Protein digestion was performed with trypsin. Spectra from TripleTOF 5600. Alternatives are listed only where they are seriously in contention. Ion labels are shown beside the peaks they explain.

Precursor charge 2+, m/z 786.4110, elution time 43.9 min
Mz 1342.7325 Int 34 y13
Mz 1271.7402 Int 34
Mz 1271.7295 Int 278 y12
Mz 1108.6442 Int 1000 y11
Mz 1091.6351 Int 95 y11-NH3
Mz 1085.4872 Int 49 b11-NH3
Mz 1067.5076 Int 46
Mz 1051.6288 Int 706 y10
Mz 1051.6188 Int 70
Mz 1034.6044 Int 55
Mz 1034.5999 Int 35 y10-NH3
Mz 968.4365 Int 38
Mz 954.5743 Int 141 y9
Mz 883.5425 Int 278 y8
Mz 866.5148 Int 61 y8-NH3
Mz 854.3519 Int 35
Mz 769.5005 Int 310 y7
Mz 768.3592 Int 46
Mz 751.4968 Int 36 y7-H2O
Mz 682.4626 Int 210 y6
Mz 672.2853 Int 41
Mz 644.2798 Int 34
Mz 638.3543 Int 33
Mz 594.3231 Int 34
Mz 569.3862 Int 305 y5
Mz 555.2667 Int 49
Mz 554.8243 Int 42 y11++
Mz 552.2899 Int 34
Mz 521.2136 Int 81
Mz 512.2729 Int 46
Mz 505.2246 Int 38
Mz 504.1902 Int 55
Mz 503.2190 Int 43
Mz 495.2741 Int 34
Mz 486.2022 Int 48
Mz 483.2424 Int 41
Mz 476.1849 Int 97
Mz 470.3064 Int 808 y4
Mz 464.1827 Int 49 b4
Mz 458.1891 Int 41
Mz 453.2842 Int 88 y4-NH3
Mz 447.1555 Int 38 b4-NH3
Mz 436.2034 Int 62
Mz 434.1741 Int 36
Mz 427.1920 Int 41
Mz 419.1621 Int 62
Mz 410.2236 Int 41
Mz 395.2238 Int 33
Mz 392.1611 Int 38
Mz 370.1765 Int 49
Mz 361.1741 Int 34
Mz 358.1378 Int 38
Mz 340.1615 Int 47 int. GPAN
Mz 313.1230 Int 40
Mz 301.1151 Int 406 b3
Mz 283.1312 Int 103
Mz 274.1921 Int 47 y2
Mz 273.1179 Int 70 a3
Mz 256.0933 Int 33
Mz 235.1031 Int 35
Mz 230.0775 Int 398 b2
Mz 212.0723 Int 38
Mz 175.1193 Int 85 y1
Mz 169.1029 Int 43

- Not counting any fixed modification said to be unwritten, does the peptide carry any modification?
  No modifications to list.

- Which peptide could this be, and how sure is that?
  DNAYGPANSIVPVVR
Match probability: 99%

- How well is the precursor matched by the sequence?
  The calculated m/z comes out at 786.4125, for an error of -1.8 ppm.